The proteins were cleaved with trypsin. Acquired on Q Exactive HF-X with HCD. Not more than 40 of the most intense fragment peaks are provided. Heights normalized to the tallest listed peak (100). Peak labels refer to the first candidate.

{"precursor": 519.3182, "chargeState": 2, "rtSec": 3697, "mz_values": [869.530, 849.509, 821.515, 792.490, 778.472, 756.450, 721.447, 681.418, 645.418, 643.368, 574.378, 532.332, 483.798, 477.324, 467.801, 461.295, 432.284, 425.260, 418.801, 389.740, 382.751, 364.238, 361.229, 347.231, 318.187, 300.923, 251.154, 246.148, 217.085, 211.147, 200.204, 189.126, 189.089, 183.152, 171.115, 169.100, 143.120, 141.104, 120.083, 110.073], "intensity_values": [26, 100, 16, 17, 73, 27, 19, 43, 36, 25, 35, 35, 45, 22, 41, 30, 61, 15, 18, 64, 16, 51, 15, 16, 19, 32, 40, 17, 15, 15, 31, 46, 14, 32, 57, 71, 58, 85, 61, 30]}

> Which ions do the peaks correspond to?
  189.13 y(2)+
  246.15 y(3)+
  643.37 y(6)+
  756.45 y(7)+
  869.53 y(8)+
  483.80 y(9)++
  169.10 b(2)+
  532.33 b(5)+
  645.42 b(6)+
  792.49 b(7)+
  849.51 b(8)+
  425.26 b(8)++
  171.12 y(2)-H2O+
  141.10 a(2)+
  821.52 a(8)+
  183.15 int(PI-CO)
  211.15 int(PI)
  251.15 int(IH)
  318.19 int(LFG)
  364.24 int(IIH)
  461.30 int(PIIH)
  477.32 int(IIHL)
  574.38 int(PIIHL)
  721.45 int(PIIHLF)
  110.07 imm H
  120.08 imm F

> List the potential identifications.
APIIHLFGLG - 99%

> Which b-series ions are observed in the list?
b2, b5, b6, b7 and b8.

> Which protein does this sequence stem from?
ATP synthase subunit a (atpB, A0A2R7ZZ38, Carnobacterium divergens), residues 5 to 14.

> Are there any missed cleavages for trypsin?
No missed cleavages.